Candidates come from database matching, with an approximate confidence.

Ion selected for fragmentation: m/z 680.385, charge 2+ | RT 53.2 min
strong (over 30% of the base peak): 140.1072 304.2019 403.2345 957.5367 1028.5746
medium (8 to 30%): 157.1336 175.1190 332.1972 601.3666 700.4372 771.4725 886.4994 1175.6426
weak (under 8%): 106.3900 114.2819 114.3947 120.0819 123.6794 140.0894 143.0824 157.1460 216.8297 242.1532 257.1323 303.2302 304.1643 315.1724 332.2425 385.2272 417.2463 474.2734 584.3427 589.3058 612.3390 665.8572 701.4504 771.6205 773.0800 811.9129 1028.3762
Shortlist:
1) K[Propionyl]FAADAVK[Propionyl]LER (90%)
Calculated monoisotopic mass: 1358.7558 Da; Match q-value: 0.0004; From protein: Transaldolase (TALDO1, P37837); Species: Homo sapiens; Precursor neutral mass: 1358.755 Da
Matched peaks: 120.0819 (F immonium); 143.0824 (internal AA); 157.1336 (a1); 175.1190 (y1); 304.1643 (y2); 304.2019 (a2); 315.1724 (b2-NH3); 332.1972 (b2); 385.2272 (b3-H2O); 403.2345 (b3); 417.2463 (y3); 474.2734 (b4); 584.3427 (y4-NH3); 601.3666 (y4); 700.4372 (y5); 771.4725 (y6); 886.4994 (y7); 957.5367 (y8); 1028.5746 (y9); 1175.6426 (y10)

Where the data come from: The sample was prepared from Homo sapiens. Experimental condition: strain: U2OS; material: cells (histone gel bands from total extract). Proteins were proteolysed with trypsin. Instrument: Q Exactive HF (fragmentation by HCD).